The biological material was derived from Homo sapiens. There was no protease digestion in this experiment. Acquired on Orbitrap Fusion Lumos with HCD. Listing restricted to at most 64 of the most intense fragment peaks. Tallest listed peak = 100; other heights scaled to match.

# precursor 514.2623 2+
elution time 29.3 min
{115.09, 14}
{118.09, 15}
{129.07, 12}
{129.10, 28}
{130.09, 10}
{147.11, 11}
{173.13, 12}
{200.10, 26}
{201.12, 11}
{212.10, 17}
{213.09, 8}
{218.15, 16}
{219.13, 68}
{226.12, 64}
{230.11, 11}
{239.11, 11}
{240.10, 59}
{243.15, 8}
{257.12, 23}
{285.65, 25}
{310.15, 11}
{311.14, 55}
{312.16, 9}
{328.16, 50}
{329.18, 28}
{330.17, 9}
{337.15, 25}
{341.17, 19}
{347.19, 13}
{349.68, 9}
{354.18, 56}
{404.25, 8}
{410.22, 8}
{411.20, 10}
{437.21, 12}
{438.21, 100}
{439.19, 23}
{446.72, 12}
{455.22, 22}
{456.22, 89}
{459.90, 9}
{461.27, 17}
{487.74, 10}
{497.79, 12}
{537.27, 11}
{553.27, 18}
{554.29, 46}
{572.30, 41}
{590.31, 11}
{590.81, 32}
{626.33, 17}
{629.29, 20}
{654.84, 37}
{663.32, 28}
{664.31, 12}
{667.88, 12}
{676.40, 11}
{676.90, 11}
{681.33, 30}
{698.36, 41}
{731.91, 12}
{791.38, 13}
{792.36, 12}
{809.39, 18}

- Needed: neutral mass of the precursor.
  That works out to 1026.510 Da: (m/z − 1.00728) × 2.

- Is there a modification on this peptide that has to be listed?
  No, none.

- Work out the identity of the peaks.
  {"118.09": "y1", "219.13": "y2", "347.19": "y3", "572.30": "y5", "257.12": "b2", "328.16": "b3", "456.22": "b4", "553.27": "b5", "681.33": "b6", "809.39": "b7", "201.12": "y2-H2O", "329.18": "y3-H2O", "330.17": "y3-NH3", "554.29": "y5-H2O", "239.11": "b2-H2O", "240.10": "b2-NH3", "310.15": "b3-H2O", "311.14": "b3-NH3", "438.21": "b4-H2O", "439.19": "b4-NH3", "663.32": "b6-H2O", "664.31": "b6-NH3", "791.38": "b7-H2O", "792.36": "b7-NH3", "200.10": "internal QA", "212.10": "internal QT-H2O", "226.12": "internal QP", "230.11": "internal QT", "354.18": "internal QPQ", "455.22": "internal PQQT"}

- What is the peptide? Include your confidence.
  - QQAQPQQTV	very strong

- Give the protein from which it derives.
  Transcription initiation factor IIA subunit 1 (GTF2A1, P52655), residues 88 to 96.

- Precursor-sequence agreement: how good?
  From the calculated m/z, 514.2620, an error of +0.6 ppm follows.